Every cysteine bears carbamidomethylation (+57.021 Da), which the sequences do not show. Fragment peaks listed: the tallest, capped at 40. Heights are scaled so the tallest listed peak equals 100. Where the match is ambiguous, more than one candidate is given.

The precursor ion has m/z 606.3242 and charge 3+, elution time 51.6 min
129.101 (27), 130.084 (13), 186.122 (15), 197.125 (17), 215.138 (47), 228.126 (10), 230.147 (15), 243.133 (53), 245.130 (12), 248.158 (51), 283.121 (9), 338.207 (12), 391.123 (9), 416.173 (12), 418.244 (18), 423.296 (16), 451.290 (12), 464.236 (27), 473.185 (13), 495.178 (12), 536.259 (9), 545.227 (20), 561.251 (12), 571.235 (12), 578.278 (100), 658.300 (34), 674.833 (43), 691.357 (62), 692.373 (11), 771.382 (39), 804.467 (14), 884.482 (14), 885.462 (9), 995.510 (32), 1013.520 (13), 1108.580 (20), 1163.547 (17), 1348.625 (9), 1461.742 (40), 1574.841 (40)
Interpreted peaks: y2+ +TK at 248.158; y4+ +TD at 464.236; y5+ +N at 578.278; y6+ +L at 691.357; y10+ at 1163.547; y12++ +GK at 674.833; y13+ +I at 1461.742; y14+ +L at 1574.841; b2+ +EL at 243.133; b8+ at 884.482; b9+ +E at 1013.520; y1-H2O+ at 129.101; y1-NH3+ at 130.084; y2-H2O+ at 230.147; y5-NH3+ at 561.251; b3-H2O+ at 338.207; b4-H2O+ at 451.290; b9-H2O+ at 995.510; b10-H2O+ at 1108.580; a2+ at 215.138; int(GK) at 186.122; int(DDEL) at 473.185
Call: ELLIGKDDELLNTDTK
Match probability: 99%
PTMs: none
Formula: C78H133N19O30
Calculated monoisotopic mass: 1815.9466 Da
Mass error: +2.3 ppm
Bond coverage: 10 of 15
Neutral mass: 1815.951 Da
Order taken from the database: E1-L2, G5-K6, T13-D14, T15-K16

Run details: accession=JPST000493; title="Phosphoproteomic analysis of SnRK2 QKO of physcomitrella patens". Sample conditions: organism: Physcomitrella patens. Protease for the digest: trypsin. Acquisition instrument: TripleTOF 5600.